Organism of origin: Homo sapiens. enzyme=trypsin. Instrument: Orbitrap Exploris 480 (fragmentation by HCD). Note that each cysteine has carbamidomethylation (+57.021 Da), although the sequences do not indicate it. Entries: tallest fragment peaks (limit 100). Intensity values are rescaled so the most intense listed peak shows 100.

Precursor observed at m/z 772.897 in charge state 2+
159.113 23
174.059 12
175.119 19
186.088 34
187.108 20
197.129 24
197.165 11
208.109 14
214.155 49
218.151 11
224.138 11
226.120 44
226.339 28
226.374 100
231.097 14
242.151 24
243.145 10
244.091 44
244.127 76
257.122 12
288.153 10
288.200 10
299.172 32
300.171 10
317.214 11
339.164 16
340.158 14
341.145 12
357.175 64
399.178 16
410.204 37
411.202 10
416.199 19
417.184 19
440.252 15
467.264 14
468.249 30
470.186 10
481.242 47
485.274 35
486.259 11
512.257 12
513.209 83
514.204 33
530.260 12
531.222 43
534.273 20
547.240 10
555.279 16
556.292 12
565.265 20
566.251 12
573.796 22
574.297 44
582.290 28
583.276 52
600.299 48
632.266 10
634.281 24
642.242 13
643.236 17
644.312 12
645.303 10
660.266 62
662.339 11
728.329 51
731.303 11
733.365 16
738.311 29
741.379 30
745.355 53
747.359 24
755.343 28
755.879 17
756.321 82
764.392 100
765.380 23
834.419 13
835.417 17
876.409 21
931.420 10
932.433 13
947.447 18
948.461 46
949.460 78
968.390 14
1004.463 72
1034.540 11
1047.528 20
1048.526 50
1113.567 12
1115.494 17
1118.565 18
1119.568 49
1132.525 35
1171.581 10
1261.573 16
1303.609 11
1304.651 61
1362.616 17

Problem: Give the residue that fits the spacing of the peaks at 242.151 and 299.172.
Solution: The match is glycine (G): gap 57.021, residue mass 57.021.

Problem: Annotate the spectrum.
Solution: 534.273 (y5) | 733.365 (y7) | 834.419 (y8) | 948.461 (y9) | 1047.528 (y10) | 1118.565 (y11) | 242.151 (b2) | 299.172 (b3) | 645.303 (y6-NH3) | 224.138 (b2-H2O) | 410.204 (b4-NH3) | 481.242 (b5-NH3) | 214.155 (a2) | 764.392 (parent-NH3++)

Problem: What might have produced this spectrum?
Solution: QLGQAVNTAQGCGLK
P(correct): 99%

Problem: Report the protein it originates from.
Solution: Protein KIBRA (WWC1, Q8IX03), residues 600 to 614.

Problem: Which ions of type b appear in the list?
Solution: b2 and b3.

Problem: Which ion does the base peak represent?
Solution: The peak at m/z 764.392 belongs to parent-NH3++, i.e. the whole peptide after loss of ammonia.

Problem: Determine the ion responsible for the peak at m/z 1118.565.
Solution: The signal at m/z 1118.565 is annotated y11: the last 11 residues (AVNTAQGCGLK), charge 1+.